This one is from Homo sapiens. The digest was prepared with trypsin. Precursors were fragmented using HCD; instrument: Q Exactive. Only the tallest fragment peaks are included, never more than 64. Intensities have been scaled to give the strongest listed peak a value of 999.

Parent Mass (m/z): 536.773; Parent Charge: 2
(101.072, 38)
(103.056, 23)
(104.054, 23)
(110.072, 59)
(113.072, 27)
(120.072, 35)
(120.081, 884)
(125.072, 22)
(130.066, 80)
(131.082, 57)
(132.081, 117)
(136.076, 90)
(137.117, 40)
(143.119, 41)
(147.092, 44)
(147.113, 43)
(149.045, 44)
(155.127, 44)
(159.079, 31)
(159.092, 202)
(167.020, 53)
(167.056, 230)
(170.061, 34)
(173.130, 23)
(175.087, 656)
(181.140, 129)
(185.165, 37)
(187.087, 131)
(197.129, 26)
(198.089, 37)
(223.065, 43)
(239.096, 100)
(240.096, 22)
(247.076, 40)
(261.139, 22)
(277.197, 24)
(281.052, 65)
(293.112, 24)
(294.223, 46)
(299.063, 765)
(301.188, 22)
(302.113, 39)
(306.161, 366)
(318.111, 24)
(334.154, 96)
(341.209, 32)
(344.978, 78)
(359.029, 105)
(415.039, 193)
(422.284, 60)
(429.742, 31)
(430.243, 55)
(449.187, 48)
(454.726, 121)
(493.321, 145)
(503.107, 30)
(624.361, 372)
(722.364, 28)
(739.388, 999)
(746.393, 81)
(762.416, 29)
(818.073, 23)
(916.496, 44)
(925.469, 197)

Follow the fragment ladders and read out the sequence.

The precursor sits at m/z 536.773 with charge 2+, so the neutral mass is 1071.531 Da.

From the C-terminus, the y series, with water plus one proton (19.018) as its origin:
y1 181.140: +162.122 = R(+6.02)
y2 294.223: +113.083 = L/I
y3 422.284: +128.061 = Q
y4 493.321: +71.037 = A
y5 624.361: +131.040 = M
y6 739.388: +115.027 = D
y7 925.469: +186.081 = W
Whole peptide (MH+) minus the last y ion: 147.07 = F

Take a proton (1.007) as the start and read the b series from the N-terminus:
b2 334.154: +333.147 = a gap (could be F + W, in either order)
b3 449.187: +115.033 = D

For the matched peptide, FWDMAQLR(+6.02), the calculated mass is 1071.527 Da. The mass differences alone cannot distinguish L from I.

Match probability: 0.99
Ion assignments: 181.140 [y1] | 294.223 [y2] | 422.284 [y3] | 493.321 [y4] | 624.361 [y5] | 739.388 [y6] | 925.469 [y7] | 334.154 [b2] | 449.187 [b3] | 277.197 [y2-17] | 722.364 [y6-17] | 454.726 [y7-17^2] | 306.161 [a2] | 247.076 [int. DM] | 302.113 [int. WD] | 318.111 [int. DMA] | 101.072 [immonium Q] | 104.054 [immonium M] | 120.081 [immonium F] | 159.092 [immonium W]